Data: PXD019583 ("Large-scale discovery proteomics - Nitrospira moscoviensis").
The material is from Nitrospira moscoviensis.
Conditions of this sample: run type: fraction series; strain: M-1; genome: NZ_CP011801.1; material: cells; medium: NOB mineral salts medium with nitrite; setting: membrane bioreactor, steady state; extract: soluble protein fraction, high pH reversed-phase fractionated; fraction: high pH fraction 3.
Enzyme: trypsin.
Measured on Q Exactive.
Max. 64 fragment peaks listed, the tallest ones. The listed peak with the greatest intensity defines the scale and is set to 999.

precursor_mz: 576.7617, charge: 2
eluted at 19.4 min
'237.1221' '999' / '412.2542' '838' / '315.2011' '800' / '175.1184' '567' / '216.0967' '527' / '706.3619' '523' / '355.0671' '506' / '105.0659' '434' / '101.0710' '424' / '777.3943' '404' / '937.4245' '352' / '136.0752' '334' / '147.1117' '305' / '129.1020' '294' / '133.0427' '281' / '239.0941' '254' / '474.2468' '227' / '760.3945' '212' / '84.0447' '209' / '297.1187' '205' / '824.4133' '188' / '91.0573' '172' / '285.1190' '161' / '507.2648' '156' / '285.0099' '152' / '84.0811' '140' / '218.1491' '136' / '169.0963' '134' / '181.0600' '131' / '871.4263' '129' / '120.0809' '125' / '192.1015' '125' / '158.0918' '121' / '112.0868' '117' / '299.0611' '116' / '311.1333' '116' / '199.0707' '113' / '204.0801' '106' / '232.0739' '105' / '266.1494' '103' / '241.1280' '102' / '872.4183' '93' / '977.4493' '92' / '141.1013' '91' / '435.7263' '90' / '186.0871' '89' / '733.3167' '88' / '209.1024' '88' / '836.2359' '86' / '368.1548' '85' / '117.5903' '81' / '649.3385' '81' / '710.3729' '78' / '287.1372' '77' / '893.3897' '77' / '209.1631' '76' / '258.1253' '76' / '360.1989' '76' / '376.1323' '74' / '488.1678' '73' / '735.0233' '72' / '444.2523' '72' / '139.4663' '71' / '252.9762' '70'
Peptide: SQC[+57.0215]AGAAFGGAR (0.99)
Calculated mass: 1151.5142 Da
Explained intensity: 32%
From protein: Pyruvate:ferredoxin oxidoreductase alpha subunit (porA, A0A0K2G8Q9)
Position in protein: 91-102
Fragment assignments: 175.1184 is y1, 216.0967 is b2, 706.3619 is y8, 101.0710 is imm Q, 777.3943 is y9, 937.4245 is y10, 133.0427 is imm C(cam), 84.0447 is imm Q-NH3, 507.2648 is y5, 120.0809 is imm F, 158.0918 is y1-NH3, 112.0868 is imm R-NH3, 199.0707 is b2-NH3, 186.0871 is GGA internal, 649.3385 is y7, 360.1989 is y4, 376.1323 is b3